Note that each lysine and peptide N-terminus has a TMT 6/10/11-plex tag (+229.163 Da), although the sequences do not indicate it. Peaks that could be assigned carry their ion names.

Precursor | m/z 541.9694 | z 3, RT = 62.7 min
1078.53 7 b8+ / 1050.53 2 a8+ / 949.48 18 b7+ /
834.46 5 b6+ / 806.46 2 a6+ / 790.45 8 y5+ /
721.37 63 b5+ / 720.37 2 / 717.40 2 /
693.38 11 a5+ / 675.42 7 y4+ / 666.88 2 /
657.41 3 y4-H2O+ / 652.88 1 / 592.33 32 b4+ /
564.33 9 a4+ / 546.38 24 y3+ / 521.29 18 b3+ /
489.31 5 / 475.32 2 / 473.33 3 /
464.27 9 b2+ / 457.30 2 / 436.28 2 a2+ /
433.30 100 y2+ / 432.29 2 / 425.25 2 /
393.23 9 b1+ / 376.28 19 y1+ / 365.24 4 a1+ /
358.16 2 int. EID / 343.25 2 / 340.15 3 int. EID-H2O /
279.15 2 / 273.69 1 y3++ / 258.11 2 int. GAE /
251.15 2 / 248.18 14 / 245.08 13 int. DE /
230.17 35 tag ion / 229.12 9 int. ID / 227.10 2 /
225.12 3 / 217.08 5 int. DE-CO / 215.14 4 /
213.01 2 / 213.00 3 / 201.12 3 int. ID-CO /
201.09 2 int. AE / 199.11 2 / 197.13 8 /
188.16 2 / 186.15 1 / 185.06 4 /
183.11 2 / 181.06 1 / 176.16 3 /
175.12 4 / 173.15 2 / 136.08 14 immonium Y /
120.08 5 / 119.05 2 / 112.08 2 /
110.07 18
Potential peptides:
  YAGAEIDELGK - 0.99
Chemical formula: C67[13C]8H120N14[15N]2O23 | Bond coverage: 10 of 10 | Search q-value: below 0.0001 | Taxon: Equus caballus | Precursor neutral mass: 1622.886 Da

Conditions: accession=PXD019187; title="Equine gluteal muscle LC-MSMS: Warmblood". The specimen is from Equus caballus. The sample: strain: Warmblood; material: gluteus medius muscle; mixed groups: myofibrillar myopathy and control horses in one TMT10 set; extract: RIPA buffer protein extract, tryptic peptides. The proteins had been digested by trypsin. The instrument used was Q Exactive HF.